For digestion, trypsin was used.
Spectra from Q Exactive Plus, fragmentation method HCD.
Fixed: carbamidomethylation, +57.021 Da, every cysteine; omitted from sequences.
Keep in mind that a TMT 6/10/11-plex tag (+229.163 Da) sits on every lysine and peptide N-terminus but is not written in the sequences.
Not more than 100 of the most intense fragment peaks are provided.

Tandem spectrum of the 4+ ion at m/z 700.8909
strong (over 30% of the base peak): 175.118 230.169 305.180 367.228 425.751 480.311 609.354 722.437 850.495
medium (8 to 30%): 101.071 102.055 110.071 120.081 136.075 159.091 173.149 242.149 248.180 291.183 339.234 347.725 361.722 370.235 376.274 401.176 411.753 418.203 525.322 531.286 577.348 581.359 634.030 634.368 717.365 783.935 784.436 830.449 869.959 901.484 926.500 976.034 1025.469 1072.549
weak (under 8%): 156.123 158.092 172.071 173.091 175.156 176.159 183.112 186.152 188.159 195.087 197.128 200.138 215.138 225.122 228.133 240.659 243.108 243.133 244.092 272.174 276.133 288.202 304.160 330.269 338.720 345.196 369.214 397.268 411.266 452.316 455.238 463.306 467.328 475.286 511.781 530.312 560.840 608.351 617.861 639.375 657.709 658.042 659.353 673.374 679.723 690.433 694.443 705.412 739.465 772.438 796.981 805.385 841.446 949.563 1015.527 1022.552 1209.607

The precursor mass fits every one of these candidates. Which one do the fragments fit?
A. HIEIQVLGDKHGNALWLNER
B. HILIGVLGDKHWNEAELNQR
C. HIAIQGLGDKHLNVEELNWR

The answer is A, HIEIQVLGDKHGNALWLNER.

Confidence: confident, 99%
Fragment assignments:
y1 +R 175.118
y2 +E 304.160
y3 +N 418.203
y4 +L 531.286
y5 +W 717.365
y6 +L 830.449
y7 +A 901.484
y8 +N 1015.527
y9 +G 1072.549
y10 +H 1209.607
y11^2+ +K 783.935
y12^2+ +D 841.446
y13^2+ +G 869.959
y14^2+ +L 926.500
y15^2+ +V 976.034
b1 +H 367.228
b2 +I 480.311
b2^2+ 240.659
b3 +E 609.354
b3^2+ 305.180
b4 +I 722.437
b4^2+ 361.722
b5 +Q 850.495
b5^2+ 425.751
b6 +V 949.563
b6^2+ 475.286
b13^3+ 634.030
b14^3+ +A 657.709
y1-NH3 158.092
y3-NH3 401.176
a1 339.234
a2 452.316
a3 581.359
a4 694.443
int GN 172.071
int HG 195.087
int QV-CO 200.138
int IE-CO 215.138
int IE-H2O 225.122
int QV 228.133
int IQ 242.149
int GNA 243.108
int IE 243.133
int NE 244.092
int GDK 530.312
imm. Q 101.071
imm. E 102.055
imm. H 110.071
imm. W 159.091
tag ion 230.169
b13^3+ isotope 634.368
b14^3+ isotope 658.042
y11^2+ isotope 784.436